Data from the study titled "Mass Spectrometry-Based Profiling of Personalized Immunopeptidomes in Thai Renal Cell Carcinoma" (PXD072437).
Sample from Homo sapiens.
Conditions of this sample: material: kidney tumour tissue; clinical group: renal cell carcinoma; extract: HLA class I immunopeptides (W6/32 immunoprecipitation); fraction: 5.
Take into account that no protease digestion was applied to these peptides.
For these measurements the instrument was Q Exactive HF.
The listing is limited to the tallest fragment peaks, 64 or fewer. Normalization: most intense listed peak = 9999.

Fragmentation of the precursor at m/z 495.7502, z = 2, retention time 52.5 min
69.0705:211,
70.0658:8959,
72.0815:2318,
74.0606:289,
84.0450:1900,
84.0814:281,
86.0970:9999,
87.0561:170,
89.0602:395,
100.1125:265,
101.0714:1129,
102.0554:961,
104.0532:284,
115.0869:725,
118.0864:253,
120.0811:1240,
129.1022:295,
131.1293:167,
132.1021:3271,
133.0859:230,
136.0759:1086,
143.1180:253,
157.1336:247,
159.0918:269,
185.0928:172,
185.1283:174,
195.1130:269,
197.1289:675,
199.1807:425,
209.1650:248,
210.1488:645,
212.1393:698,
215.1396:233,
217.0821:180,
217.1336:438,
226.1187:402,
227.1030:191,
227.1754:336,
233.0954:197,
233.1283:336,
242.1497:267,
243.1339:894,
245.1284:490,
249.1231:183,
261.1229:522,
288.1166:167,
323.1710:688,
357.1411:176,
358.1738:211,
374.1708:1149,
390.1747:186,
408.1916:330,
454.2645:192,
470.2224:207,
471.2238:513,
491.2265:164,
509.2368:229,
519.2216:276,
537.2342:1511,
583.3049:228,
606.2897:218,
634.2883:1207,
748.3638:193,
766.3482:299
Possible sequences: {"YPFEPPQI": "fairly high, 95%"}
Mods: none; Molecular formula: C49H67N9O13; Matched intensity: 76%; Bond coverage: 5 of 7; Protein: Ubiquitin-conjugating enzyme E2 T (UBE2T, Q9NPD8); Precursor neutral mass: 989.486 Da; Order not fixed by the main ion series: Y1-P2, P6-Q7
Fragment ions: 86.0970: imm. L/I | 70.0658: imm. P | 132.1021: y1 | 84.0450: imm. E-H2O | 537.2342: b4 | 120.0811: imm. F | 634.2883: b5 | 374.1708: internal PFE | 101.0714: imm. Q | 136.0759: imm. Y | 102.0554: imm. E | 243.1339: y2-NH3 | 323.1710: internal PPQ | 261.1229: b2 | 471.2238: internal PFEP | 245.1284: internal PF | 217.1336: internal PF-CO | 226.1187: internal PQ | 233.1283: a2 | 408.1916: b3 | 519.2216: b4-H2O | 195.1130: internal PP | 242.1497: y2-H2O | 509.2368: a4 | 583.3049: y5 | 606.2897: a5 | 454.2645: y4 | 227.1030: internal EP